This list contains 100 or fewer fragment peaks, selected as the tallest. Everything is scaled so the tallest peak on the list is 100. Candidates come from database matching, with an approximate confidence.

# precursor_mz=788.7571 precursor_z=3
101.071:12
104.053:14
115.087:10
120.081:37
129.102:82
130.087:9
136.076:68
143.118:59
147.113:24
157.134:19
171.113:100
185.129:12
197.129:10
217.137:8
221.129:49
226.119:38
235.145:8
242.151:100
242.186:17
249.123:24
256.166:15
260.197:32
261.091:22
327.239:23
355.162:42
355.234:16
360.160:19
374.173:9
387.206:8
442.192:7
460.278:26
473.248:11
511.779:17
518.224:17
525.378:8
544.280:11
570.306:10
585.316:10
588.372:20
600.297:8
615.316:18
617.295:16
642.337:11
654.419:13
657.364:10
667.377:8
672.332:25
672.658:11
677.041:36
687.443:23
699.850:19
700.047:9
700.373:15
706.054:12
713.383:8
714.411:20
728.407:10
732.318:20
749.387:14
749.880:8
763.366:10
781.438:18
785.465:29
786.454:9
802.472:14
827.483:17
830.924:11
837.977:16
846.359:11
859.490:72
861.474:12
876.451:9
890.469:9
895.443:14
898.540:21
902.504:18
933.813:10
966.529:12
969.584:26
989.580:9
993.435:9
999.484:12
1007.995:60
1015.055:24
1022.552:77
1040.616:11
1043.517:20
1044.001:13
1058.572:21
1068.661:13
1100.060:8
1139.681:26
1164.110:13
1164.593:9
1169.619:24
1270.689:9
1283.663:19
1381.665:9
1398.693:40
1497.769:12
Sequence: TFSPQEIASMVLAKLKADAESK
Posterior probability: 90%
Competing matches: n/a
Elemental formula: C104H174N26O34S | Theoretical neutral mass: 2363.2406 Da | Error: +3.7 ppm | Share of listed intensity explained: 20% | Bond coverage: 8 of 21 | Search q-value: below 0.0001 | Protein: Chaperone protein DnaK (dnaK, B2UKV6) | Residues: 111-132 | Organism: Akkermansia muciniphila
Annotation:
y1-H2O: 129.10
a2: 221.13
imm(F): 120.08
y19+++: 677.04
y1: 147.11
y19++: 1015.06
b2: 249.12
y20++: 1058.57
y15++: 781.44
y17++: 902.50
y16++: 837.98
imm(M): 104.05
imm(Q): 101.07
y20+++: 706.05
y8: 861.47
y18++: 966.53
y1-NH3: 130.09
Looks chimeric with: VAALMEVLKLAPQEYVDNFYGDVKAEIK (4+), giving b2 171.11, b3 242.15, y2 260.20, b4 355.23, y4 460.28, y5 588.37, b6 615.32, y6 687.44, y7 802.47, y8 859.49, y9 1022.55, b11 1139.68, y10 1169.62, y11 1283.66, y12 1398.69, y13 1497.77

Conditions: Source species: Akkermansia muciniphila ATCC BAA-835. Proteins were digested with trypsin. MS instrument: Orbitrap Exploris 480 | fragmentation: HCD.